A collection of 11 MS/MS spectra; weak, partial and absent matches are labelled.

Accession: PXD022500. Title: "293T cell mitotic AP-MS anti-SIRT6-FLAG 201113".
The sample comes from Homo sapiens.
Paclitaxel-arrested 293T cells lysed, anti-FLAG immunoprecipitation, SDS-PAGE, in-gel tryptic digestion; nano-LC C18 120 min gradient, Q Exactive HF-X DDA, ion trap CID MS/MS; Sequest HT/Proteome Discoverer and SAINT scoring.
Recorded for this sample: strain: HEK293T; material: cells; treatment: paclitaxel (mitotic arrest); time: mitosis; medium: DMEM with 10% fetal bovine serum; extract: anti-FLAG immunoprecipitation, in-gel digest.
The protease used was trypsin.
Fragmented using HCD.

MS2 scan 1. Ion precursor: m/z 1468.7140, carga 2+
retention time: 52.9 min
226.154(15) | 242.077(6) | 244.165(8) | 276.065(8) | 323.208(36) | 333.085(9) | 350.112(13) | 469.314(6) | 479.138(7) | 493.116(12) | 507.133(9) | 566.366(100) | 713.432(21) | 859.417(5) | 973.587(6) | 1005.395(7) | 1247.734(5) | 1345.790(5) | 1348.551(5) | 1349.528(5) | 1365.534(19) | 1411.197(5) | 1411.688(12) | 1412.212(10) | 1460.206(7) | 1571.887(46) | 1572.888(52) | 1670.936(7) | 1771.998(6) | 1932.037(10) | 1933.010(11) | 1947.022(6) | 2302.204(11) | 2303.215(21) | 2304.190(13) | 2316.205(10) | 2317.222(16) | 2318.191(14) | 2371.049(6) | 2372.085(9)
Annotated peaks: 244.165 [y2 +PK] | 469.314 [y4 +PK] | 566.366 [y5 +P] | 713.432 [y6 +F] | 973.587 [y8 +FI] | 1345.790 [y12] | 1571.887 [y14 +PE] | 1670.936 [y15 +V] | 1771.998 [y16 +T] | 1932.037 [y17 +C(cam)] | 2316.205 [y20 +PC(pam)I] | 1411.197 [y24²⁺] | 276.065 [b2 +DC(cam)] | 333.085 [b3 +G] | 493.116 [b4 +C(cam)] | 1005.395 [b8] | 1365.534 [b11 +C(cam)TV] | 2371.049 [b20] | 226.154 [y2-H2O] | 1460.206 [p-NH3²⁺] | 323.208 [int PPK] | 1411.688 [y24²⁺ iso1] | 1572.888 [y14 iso1] | 2317.222 [y20 iso1]
Suggested sequence: DC(cam)GC(cam)KPC(pam)IC(cam)TVPEVSSVFIFPPKPK
Certainty: more likely than not, 70%
Could also be: -
Neutral mass: 2935.413 Da

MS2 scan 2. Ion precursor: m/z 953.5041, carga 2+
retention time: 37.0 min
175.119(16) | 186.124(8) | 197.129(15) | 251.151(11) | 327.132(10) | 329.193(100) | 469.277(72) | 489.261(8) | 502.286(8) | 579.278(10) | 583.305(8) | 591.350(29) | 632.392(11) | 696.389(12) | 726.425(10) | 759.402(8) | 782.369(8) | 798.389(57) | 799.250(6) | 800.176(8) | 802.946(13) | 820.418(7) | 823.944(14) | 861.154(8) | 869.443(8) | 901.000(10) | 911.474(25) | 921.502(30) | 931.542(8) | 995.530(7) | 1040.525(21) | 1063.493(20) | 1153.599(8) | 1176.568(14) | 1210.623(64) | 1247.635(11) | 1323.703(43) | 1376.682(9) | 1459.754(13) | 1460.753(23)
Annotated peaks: 175.119 [y1 +R] | 329.193 [y3 +GP] | 798.389 [y7] | 911.474 [y8 +I] | 1040.525 [y9 +E] | 1153.599 [y10 +L] | 1210.623 [y11 +G] | 1323.703 [y12 +L] | 1460.753 [y13 +H] | 583.305 [b4] | 696.389 [b5 +L] | 995.530 [b8 +GLE] | 632.392 [b5-CH4SO] | 931.542 [b8-CH4SO] | 489.261 [b8-H2O²⁺] | 921.502 [p-CH4SO²⁺] | 251.151 [int HL]
Suggested sequence: (cam)-LM(ox)KHLGLEIPAWDGPR
Certainty: about even, 50%
Could also be: LM(ox)K(cam)HLGLEIPAWDGPR (less likely, 20%); LM(ox)KH(cam)LGLEIPAWDGPR (less likely, 5%)
Same sequence; the site is what is uncertain.
Neutral mass: 1904.994 Da

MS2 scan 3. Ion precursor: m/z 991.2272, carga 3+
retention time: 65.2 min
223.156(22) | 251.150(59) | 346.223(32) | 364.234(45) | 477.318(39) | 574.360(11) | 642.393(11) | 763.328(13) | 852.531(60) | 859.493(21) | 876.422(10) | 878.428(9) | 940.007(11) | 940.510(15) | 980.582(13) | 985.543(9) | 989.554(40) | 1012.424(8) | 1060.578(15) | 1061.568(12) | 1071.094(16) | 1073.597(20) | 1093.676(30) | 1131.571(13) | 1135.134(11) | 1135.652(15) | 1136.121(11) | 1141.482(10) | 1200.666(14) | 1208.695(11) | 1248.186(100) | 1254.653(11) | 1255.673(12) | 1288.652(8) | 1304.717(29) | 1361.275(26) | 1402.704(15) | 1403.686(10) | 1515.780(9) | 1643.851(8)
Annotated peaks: 642.393 [y6] | 852.531 [y8 +PL] | 980.582 [y9 +Q] | 1093.676 [y10 +L] | 1208.695 [y11 +D] | 989.554 [y18²⁺] | 1071.094 [y19²⁺ +Y] | 1135.134 [y20²⁺ +K] | 1248.186 [y22²⁺ +PE] | 1304.717 [y23²⁺ +L] | 1361.275 [y24²⁺ +I] | 251.150 [b2 +HL] | 364.234 [b3 +I] | 477.318 [b4 +L] | 940.007 [b16²⁺] | 1060.578 [b18²⁺ +LQ] | 346.223 [b3-H2O] | 1073.597 [b9-H2O] | 223.156 [a2] | 985.543 [p-NH3³⁺] | 940.510 [b16²⁺ iso1]
Suggested sequence: HLILPEKYPPPTELLDLQPLPVSALR and a sodium ion in place of a proton (+21.982 Da), position not fixed by the fragments
Certainty: about even, 40%
Could also be: -
Neutral mass: 2970.660 Da

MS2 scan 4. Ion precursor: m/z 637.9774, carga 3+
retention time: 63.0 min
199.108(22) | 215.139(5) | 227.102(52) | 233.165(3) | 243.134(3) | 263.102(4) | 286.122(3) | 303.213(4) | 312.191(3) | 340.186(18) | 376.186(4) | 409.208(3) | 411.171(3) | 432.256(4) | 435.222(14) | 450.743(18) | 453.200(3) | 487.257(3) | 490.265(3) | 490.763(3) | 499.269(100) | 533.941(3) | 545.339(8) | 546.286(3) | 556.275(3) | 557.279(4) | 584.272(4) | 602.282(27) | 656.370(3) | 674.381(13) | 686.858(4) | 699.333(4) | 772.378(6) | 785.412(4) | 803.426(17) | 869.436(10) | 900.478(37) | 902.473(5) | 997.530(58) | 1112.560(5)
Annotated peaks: 303.213 [y2 +RK] | 432.256 [y3 +E] | 545.339 [y4 +L] | 674.381 [y5 +E] | 803.426 [y6 +E] | 900.478 [y7 +P] | 450.743 [y7²⁺] | 997.530 [y8 +P] | 499.269 [y8²⁺] | 1112.560 [y9 +D] | 686.858 [y11²⁺ +IF] | 411.171 [b4] | 656.370 [y5-H2O] | 785.412 [y6-H2O] | 490.265 [y8-H2O²⁺] | 286.122 [a3] | 199.108 [int PE-CO] | 215.139 [int EI-CO] | 227.102 [int PE] | 243.134 [int EI] | 263.102 [int FD] | 340.186 [int LPE] | 376.186 [int IFD] | 453.200 [int PPEE] | 487.257 [int PEIF] | 602.282 [int PEIFD] | 699.333 [int PEIFDP] | 490.763 [y8-H2O²⁺ iso1]
Suggested sequence: C(pyrocam)GLPEIFDPPEELERK
Certainty: more likely than not, 70%
Could also be: -
Neutral mass: 1910.910 Da

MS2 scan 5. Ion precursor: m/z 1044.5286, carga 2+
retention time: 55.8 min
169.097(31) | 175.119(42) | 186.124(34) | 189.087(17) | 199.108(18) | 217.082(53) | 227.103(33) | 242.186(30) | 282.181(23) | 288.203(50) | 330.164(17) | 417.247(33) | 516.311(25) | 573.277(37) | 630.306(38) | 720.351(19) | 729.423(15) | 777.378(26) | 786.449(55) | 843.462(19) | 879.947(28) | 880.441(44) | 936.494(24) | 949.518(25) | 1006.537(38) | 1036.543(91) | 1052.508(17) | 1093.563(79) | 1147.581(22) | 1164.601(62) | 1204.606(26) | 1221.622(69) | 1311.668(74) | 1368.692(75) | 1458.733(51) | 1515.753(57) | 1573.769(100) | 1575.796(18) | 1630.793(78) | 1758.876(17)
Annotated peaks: 175.119 [y1 +R] | 288.203 [y2 +L] | 417.247 [y3 +E] | 516.311 [y4 +V] | 729.423 [y6 +NV] | 786.449 [y7 +G] | 949.518 [y8 +Y] | 1036.543 [y9 +S] | 1164.601 [y10 +Q] | 1311.668 [y11 +F] | 1458.733 [y12 +F] | 1573.769 [y13 +D] | 1758.876 [y14 +K(cam)] | 879.947 [y14²⁺] | 936.494 [y15²⁺ +L] | 217.082 [b2 +SE] | 330.164 [b3 +L] | 630.306 [b5 +K(cam)D] | 777.378 [b6 +F] | 1052.508 [b8 +FQ] | 1147.581 [y10-NH3] | 189.087 [a2] | 880.441 [y14²⁺ iso1]
Suggested sequence: SELK(cam)DFFQSYGNVVELR
Certainty: about even, 55%
Could also be: SELKD(cam)FFQSYGNVVELR (less likely, 20%)
Same sequence; the site is what is uncertain.
Neutral mass: 2087.043 Da

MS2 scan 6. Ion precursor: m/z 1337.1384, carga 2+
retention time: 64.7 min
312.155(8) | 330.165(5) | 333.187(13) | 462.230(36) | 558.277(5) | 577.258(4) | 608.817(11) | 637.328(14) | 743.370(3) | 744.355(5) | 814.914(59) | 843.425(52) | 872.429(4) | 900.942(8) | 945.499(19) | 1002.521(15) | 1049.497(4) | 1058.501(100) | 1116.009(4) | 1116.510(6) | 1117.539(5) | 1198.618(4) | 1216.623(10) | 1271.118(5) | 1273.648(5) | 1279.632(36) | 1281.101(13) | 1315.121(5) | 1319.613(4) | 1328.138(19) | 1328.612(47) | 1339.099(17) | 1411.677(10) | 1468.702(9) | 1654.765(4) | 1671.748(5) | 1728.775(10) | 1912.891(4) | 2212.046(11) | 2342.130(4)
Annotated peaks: 333.187 [y3 +ASR] | 462.230 [y4 +E] | 577.258 [y5 +D] | 945.499 [y9] | 1117.539 [y10 +D(cam)] | 1273.648 [y11 +R] | 637.328 [y11²⁺] | 743.370 [y13²⁺ +PD] | 843.425 [y15²⁺ +SL] | 900.942 [y16²⁺ +D] | 1058.501 [y18²⁺ +WE] | 1116.009 [y19²⁺ +D] | 1279.632 [y22²⁺ +TIL] | 330.165 [b3 +DTI] | 558.277 [b5 +LD] | 744.355 [b6 +W] | 1728.775 [b14] | 1912.891 [b16 +LA] | 2212.046 [b19 +LAD] | 1468.702 [y13-NH3] | 1049.497 [y18-H2O²⁺] | 1271.118 [y22-NH3²⁺] | 312.155 [b3-H2O] | 1328.138 [p-H2O²⁺] | 1328.612 [p-NH3²⁺] | 1116.510 [y19²⁺ iso1]
Suggested sequence: DTILDWEDSLPDRD(cam)LALADEASR
Certainty: about even, 55%
Could also be: DTILDWEDSLPD(cam)RDLALADEASR (less likely, 10%)
Same sequence; the site is what is uncertain.
Neutral mass: 2672.262 Da

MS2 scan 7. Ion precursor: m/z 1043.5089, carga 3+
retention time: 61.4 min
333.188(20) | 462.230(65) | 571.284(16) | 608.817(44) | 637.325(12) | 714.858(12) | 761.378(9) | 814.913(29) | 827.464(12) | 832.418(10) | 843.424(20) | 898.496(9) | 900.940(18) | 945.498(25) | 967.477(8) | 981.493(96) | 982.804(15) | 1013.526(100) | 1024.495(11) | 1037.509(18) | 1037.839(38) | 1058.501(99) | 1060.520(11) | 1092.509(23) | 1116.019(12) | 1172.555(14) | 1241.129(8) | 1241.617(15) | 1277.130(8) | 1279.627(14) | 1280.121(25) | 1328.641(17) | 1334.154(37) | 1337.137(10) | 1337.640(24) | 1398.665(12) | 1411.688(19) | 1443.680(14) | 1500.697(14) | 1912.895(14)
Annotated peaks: 333.188 [y3 +ASR] | 462.230 [y4 +E] | 761.378 [y7 +LAD] | 832.418 [y8 +A] | 945.498 [y9 +L] | 1060.520 [y10 +D] | 608.817 [y11²⁺ +R] | 714.858 [y13²⁺ +PD] | 814.913 [y15²⁺ +SL] | 900.940 [y16²⁺ +D(cam)] | 1058.501 [y18²⁺ +WE] | 1116.019 [y19²⁺ +D] | 1172.555 [y20²⁺ +L] | 1279.627 [y22²⁺ +TI] | 1337.137 [y23²⁺ +D] | 981.493 [y25³⁺ +LR] | 1024.495 [y26³⁺ +E] | 571.284 [b5] | 898.496 [b8 +TIL] | 1013.526 [b9 +D] | 1328.641 [b11 +WE] | 1500.697 [b12 +D(cam)] | 1912.895 [b16] | 1092.509 [b18²⁺ +RD] | 1241.129 [b21²⁺ +LAL] | 1334.154 [b23²⁺ +AD] | 1398.665 [b24²⁺ +E] | 1411.688 [y13-NH3] | 1037.509 [p-H2O³⁺] | 1037.839 [p-NH3³⁺] | 1280.121 [y22²⁺ iso1] | 1337.640 [y23²⁺ iso1]
Suggested sequence: GELRDTILDWED(cam)SLPDRDLALADEASR
Certainty: more likely than not, 70%
Could also be: -
Neutral mass: 3127.505 Da

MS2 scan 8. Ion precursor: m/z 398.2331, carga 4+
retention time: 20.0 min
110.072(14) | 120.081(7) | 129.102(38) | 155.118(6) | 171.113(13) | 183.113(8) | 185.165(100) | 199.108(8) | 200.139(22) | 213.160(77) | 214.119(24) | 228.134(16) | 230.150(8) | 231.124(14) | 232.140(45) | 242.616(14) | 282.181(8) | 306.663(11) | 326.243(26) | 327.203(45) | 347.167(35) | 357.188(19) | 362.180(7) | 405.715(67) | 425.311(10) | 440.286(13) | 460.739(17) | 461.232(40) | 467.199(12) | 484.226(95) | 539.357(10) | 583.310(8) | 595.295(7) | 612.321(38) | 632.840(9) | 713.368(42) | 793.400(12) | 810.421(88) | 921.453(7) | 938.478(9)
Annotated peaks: 347.167 [y2 +D(cam)R] | 484.226 [y3 +H] | 242.616 [y3²⁺] | 612.321 [y4 +K] | 306.663 [y4²⁺] | 713.368 [y5 +T] | 357.188 [y5²⁺] | 810.421 [y6 +P] | 405.715 [y6²⁺] | 938.478 [y7 +Q] | 583.310 [y9²⁺ +NL] | 632.840 [y10²⁺ +V] | 213.160 [b2 +LV] | 326.243 [b3 +I] | 425.311 [b4 +V] | 539.357 [b5 +N] | 467.199 [y3-NH3] | 595.295 [y4-NH3] | 793.400 [y6-NH3] | 921.453 [y7-NH3] | 460.739 [y7-H2O²⁺] | 461.232 [y7-NH3²⁺] | 185.165 [a2] | 171.113 [int PT-CO] | 199.108 [int PT] | 200.139 [int NL-CO] | 214.119 [int VN] | 228.134 [int NL] | 230.150 [int TK] | 327.203 [int IVN] | 440.286 [int IVNL] | 110.072 [immonium H]
Suggested sequence: LVIVNLQPTKHD(cam)R
Certainty: about even, 40%
Could also be: -
Neutral mass: 1588.903 Da

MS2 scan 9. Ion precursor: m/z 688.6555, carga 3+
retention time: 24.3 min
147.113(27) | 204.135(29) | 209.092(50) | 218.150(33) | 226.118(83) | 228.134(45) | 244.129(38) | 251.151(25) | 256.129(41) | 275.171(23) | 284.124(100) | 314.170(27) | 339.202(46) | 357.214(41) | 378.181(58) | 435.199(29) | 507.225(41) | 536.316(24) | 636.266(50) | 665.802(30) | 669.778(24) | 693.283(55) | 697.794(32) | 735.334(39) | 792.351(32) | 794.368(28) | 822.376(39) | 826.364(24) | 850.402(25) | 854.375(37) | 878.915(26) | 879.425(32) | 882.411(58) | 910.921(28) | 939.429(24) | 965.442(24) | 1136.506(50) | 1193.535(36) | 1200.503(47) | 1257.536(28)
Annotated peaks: nothing assigned
Suggested sequence: no confident match
Neutral mass: 2062.945 Da

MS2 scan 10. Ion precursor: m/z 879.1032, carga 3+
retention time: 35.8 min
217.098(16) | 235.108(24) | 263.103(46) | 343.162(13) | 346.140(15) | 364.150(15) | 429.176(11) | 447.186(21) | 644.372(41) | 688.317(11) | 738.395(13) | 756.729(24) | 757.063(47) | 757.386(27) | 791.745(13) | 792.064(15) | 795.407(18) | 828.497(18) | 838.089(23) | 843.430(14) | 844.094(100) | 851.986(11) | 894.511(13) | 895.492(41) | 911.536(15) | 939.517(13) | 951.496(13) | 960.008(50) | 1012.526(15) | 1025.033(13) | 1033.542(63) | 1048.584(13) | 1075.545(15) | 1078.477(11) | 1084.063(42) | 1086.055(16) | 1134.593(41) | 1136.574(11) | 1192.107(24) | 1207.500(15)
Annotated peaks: 644.372 [y5] | 828.497 [y7 +AL] | 1012.526 [y17²⁺] | 1086.055 [y18²⁺ +F] | 1136.574 [y19²⁺ +T] | 263.103 [b2 +FD] | 364.150 [b3 +T] | 346.140 [b3-H2O] | 447.186 [b4-H2O] | 235.108 [a2]
Suggested sequence: FDTTFESARPTQTHM(cam)ALVQLER
Certainty: less likely, 25%
Could also be: FDTTFESARPTQTH(cam)MALVQLER (less likely, 10%)
Same sequence; the site is what is uncertain.
Neutral mass: 2634.288 Da

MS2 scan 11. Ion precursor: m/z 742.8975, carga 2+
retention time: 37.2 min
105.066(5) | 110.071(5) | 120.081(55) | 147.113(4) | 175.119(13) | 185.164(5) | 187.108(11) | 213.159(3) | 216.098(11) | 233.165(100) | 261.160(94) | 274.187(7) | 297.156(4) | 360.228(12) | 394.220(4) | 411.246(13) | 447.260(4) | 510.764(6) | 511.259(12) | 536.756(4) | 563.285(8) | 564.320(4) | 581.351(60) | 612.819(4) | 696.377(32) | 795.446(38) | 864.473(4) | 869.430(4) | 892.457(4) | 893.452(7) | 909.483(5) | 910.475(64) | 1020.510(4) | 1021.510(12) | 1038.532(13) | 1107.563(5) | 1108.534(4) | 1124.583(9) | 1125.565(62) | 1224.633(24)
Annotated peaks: 175.119 [y1 +R] | 274.187 [y2 +V] | 411.246 [y3 +H] | 581.351 [y5 +GL] | 696.377 [y6 +D] | 795.446 [y7 +V] | 910.475 [y8 +N(deam)] | 1038.532 [y9 +Q] | 1125.565 [y10 +S] | 563.285 [y10²⁺] | 1224.633 [y11 +V] | 612.819 [y11²⁺] | 261.160 [b2 +FL] | 360.228 [b3 +V] | 447.260 [b4 +S] | 394.220 [y3-NH3] | 564.320 [y5-NH3] | 892.457 [y8-H2O] | 893.452 [y8-NH3] | 1021.510 [y9-NH3] | 510.764 [y9-H2O²⁺] | 511.259 [y9-NH3²⁺] | 1107.563 [y10-H2O] | 1108.534 [y10-NH3] | 233.165 [a2] | 185.164 [int LV-CO] | 187.108 [int VS] | 213.159 [int LV] | 216.098 [int SQ] | 110.071 [immonium H] | 120.081 [immonium F]
Suggested sequence: FLVSQN(deam)VDGLHVR
Certainty: almost certain, 99%
Could also be: -
Theoretical neutral mass: 1483.7783 Da | Neutral mass: 1483.780 Da | Order not fixed by the main ion series: F1-L2, G9-L10